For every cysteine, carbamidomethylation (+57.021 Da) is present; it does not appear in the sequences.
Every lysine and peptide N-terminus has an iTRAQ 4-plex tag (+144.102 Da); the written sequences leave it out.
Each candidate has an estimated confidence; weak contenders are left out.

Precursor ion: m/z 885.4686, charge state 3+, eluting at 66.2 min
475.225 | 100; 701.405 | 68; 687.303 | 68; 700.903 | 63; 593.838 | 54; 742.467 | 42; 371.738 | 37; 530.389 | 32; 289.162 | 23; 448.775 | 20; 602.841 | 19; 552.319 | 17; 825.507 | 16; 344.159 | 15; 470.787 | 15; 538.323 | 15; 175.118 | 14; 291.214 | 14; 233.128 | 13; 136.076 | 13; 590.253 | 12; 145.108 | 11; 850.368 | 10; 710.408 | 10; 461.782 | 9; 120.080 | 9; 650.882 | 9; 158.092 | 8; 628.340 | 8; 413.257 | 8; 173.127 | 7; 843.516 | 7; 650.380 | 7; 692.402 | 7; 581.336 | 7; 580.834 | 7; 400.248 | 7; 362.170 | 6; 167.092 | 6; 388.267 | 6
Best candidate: LKPDTPYTITVSSLYPDGEGGR - 99%
Theoretical neutral mass: 2653.3843 Da
Error: -0.1 ppm
Matched intensity: 83%
From protein: Collagen alpha-1(XII) chain (COL12A1, Q99715)
Precursor neutral mass: 2653.384 Da
Order taken from the database: L1-K2, P3-D4, I9-L14, G18-E19
Peak annotations:
475.23: y(5)
701.41: b(10)-H2O++ iso1
687.30: y(7)
700.90: b(10)-H2O++
593.84: b(8)-H2O++
742.47: b(4)
371.74: b(4)++
530.39: b(2)
289.16: y(3)
602.84: b(8)++
552.32: b(7)++
825.51: b(5)-H2O
344.16: y(7)++
470.79: b(6)++
175.12: y(1)
136.08: immonium Y
590.25: y(6)
145.11: intact tag
850.37: y(8)
461.78: b(6)-H2O++
650.88: b(9)-H2O++ iso1
158.09: y(1)-NH3
413.26: b(5)-H2O++
843.52: b(5)
650.38: b(9)-H2O++
362.17: internal TPY

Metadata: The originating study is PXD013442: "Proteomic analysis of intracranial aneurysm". Sample origin: Homo sapiens. Conditions of this sample: material: brain vessel tissue; groups in itraq mix: control and three intracranial aneurysm subgroups (pooled). For digestion, trypsin was used. Note that the data were acquired on LTQ Orbitrap with HCD fragmentation.